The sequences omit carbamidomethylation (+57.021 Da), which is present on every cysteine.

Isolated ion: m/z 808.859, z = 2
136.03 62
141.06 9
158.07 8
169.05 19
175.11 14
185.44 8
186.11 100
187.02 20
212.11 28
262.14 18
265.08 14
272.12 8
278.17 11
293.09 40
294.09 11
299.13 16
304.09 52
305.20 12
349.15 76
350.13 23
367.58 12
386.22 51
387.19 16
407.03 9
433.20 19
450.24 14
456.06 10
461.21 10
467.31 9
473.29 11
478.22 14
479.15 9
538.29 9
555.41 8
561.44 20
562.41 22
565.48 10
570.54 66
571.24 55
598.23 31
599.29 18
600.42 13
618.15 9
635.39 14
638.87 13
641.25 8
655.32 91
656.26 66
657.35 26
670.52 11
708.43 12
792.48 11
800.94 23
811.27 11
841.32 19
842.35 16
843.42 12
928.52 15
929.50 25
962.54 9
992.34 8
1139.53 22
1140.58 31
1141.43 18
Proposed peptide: ANYEPNSWGPDGGPR
Certainty: 0.99
Modifications: none | Molecular formula: C70H97N21O24 | Theoretical neutral mass: 1615.7015 Da | Bond coverage: 10 of 14 | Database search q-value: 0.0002 | Precursor neutral mass: 1615.703 Da | Order not fixed by the main ion series: A1-N2, P5-N6, P10-D11
Assigned peaks:
- 136.03: imm. Y
- 158.07: a2 or y1-NH3
- 169.05: b2-NH3
- 175.11: y1
- 186.11: b2
- 272.12: y2
- 349.15: b3
- 350.13: b3 iso1
- 386.22: y4
- 387.19: y4 iso1
- 450.24: a4
- 461.21: b4-NH3
- 478.22: b4
- 570.54: y11++
- 598.23: y6
- 655.32: y7
- 841.32: y8
- 928.52: y9
- 962.54: b8
- 1139.53: y11

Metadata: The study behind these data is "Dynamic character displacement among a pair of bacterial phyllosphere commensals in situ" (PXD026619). The study's record names Rhizobium sp. Leaf68 and Sphingomonas sp. Leaf257. Protein digestion was performed with trypsin. Spectra were acquired by HCD fragmentation; the instrument was Orbitrap Fusion. Fragments were measured at unit resolution, so match them within 0.5 m/z.